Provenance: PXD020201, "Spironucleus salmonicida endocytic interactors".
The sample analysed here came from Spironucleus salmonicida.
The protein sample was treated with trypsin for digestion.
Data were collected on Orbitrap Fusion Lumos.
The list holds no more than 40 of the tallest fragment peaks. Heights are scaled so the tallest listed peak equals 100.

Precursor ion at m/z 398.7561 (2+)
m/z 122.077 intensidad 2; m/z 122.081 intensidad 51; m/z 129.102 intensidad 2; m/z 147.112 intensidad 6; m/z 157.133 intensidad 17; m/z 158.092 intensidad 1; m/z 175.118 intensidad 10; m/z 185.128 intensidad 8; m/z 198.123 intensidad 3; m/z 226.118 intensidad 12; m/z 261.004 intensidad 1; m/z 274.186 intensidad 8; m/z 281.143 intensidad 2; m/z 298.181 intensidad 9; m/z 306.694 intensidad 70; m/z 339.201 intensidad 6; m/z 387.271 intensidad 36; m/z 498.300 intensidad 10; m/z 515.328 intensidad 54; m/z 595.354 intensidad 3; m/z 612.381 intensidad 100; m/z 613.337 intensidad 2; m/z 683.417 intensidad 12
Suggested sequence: IAPQIVR
Assignment confidence: near certain
Mods: none | Chemical formula: C36H65N11O9 | Theoretical neutral mass: 795.4967 Da | Explained intensity: 84% | Measured neutral mass: 795.498 Da | Residues the ladder does not order: none
Matched peaks: {"175.118": "y1", "274.186": "y2", "387.271": "y3", "515.328": "y4", "612.381": "y5", "306.694": "y5^2+", "683.417": "y6", "185.128": "b2", "158.092": "y1-NH3", "498.300": "y4-NH3", "595.354": "y5-NH3", "298.181": "y5-NH3^2+", "157.133": "a2", "198.123": "int PQ-CO", "226.118": "int PQ", "339.201": "int PQI"}